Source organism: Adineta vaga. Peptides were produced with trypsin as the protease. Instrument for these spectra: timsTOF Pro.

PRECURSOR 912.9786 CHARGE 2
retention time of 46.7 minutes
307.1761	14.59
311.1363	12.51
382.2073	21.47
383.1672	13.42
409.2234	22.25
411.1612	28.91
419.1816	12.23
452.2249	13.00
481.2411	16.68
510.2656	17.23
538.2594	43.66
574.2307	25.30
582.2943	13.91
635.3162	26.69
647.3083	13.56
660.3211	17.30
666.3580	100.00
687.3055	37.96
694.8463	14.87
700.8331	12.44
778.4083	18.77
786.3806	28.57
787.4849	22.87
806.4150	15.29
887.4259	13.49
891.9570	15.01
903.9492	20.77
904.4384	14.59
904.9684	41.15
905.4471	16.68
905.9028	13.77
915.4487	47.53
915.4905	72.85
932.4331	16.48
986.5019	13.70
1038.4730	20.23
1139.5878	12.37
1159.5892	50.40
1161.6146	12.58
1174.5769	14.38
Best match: LTGHEKPC(cam)DLWIISR
Conf.: 90%
Chemical formula: C81H129N23O23S
Calculated mass: 1823.9352 Da
Error: +4.1 ppm
Matched intensity: 36%
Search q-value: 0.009
Assignments: {"y6": 787.48, "y9": 1159.59, "b4": 409.22, "b5": 538.26, "b6": 666.36, "b7++": 382.21, "b9": 1038.47, "b8-H2O": 905.45, "b11-H2O++": 660.32, "a5": 510.27, "internal GHEK": 452.22}